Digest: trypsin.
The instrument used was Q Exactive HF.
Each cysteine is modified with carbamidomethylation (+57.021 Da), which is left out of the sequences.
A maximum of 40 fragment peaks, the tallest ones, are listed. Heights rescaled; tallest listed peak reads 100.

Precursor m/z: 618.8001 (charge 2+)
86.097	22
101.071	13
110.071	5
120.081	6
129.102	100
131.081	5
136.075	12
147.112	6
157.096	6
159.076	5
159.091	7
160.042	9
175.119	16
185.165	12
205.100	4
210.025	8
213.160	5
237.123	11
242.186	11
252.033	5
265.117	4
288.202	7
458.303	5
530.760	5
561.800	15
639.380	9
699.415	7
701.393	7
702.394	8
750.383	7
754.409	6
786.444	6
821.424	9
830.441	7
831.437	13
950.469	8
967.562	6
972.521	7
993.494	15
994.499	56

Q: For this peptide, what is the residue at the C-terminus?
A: Arginine, symbol R.

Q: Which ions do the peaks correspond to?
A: 175.119: y1, 288.202: y2, 750.383: y6, 821.424: y7, 950.469: y8, 159.076: b2, 530.760: y9-H2O++, 131.081: a2, 86.097: Imm-L/I, 101.071: Imm-Q, 120.081: Imm-F

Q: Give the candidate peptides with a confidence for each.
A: SAQEANFNSLR (confidence 99%)

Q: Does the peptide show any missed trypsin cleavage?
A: No site was missed.

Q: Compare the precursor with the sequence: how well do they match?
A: By calculation the m/z is 618.8020, which means an error of -3.1 ppm.

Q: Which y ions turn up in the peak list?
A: y1, y2, y6, y7 and y8.